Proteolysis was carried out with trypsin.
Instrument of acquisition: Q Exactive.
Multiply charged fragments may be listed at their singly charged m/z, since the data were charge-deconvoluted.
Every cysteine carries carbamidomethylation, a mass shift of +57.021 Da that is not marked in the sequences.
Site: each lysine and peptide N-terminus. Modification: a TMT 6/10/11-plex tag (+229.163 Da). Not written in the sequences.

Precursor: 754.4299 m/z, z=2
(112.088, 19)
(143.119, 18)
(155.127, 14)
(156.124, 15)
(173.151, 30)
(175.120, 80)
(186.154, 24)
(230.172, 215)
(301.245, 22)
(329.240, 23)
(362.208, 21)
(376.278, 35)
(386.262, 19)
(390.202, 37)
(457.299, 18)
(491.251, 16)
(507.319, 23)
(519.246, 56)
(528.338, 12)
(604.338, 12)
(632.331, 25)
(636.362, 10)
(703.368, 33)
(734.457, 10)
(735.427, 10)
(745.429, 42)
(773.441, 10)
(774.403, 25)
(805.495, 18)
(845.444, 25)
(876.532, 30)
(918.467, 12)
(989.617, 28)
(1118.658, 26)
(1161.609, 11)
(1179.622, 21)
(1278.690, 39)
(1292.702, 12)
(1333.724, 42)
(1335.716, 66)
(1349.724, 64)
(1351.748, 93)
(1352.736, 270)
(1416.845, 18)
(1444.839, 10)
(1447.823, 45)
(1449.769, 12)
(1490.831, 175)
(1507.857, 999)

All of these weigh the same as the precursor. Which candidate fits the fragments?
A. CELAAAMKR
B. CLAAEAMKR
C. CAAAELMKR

Best fit: A

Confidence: 0.99
Ion assignments: 112.088 immonium R-NH3; 175.120 y1; 230.172 cleaved tag; 362.208 a1; 390.202 b1; 491.251 a2; 519.246 b2; 604.338 a3; 632.331 b3; 703.368 b4; 734.457 y4; 745.429 prec-H2O²⁺; 774.403 b5; 805.495 y5; 845.444 b6; 876.532 y6; 989.617 y7; 1118.658 y8; 1507.857 prec